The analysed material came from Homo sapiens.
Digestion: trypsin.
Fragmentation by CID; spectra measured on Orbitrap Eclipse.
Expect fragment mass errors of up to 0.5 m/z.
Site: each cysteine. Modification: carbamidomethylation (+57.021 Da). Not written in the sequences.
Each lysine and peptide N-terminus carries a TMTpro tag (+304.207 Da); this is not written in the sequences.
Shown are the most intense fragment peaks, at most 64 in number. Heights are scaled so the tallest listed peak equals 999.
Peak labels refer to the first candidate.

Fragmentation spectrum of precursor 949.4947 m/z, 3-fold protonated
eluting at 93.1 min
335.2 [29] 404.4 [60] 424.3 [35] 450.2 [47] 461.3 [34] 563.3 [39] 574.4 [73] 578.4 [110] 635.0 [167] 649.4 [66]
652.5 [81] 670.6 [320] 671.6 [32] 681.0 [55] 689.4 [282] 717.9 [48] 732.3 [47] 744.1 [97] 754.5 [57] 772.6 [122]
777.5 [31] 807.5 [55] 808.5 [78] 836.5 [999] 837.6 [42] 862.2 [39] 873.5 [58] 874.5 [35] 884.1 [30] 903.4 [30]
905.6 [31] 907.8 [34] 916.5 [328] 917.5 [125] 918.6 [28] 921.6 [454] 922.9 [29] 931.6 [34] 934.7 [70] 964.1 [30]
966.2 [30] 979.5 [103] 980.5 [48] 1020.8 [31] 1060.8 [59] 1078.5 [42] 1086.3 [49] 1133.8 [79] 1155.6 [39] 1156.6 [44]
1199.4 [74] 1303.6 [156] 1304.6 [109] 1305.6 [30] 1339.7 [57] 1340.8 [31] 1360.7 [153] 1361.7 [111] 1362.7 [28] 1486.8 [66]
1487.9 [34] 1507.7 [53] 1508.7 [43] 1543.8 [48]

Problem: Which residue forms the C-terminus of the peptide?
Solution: Arginine (R).

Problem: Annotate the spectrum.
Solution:
mz,ion
335.2,y2
450.2,y3
563.3,y4
578.4,b3
635.0,b11++
649.4,b4
652.5,y11++
670.6,b12++
681.0,y12++
744.1,b13++
754.5,y13++
772.6,b14++
777.5,y6
916.5,b7
966.2,y18++
979.5,y8
980.5,y8 isotope
1078.5,y9
1086.3,b20++
1155.6,b10
1303.6,y11
1304.6,y11 isotope
1339.7,b12
1340.8,b12 isotope
1360.7,y12
1361.7,y12 isotope
1486.8,b13
1487.9,b13 isotope
1507.7,y13
1508.7,y13 isotope
1543.8,b14

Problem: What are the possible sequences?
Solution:
- GTDAPGIPAALAFGPQVSDTLLDCR (confidence 99%)

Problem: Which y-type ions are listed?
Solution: y2, y3, y4, y6, y8, y9, y11, y12, y13 and y18.

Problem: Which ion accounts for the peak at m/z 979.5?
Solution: It is y8 at m/z 979.5: the last 8 residues (SDTLLDCR), charge 1+.

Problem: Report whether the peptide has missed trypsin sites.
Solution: None.

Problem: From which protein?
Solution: Dynactin subunit 1 (DCTN1, Q14203), residues 807 to 831.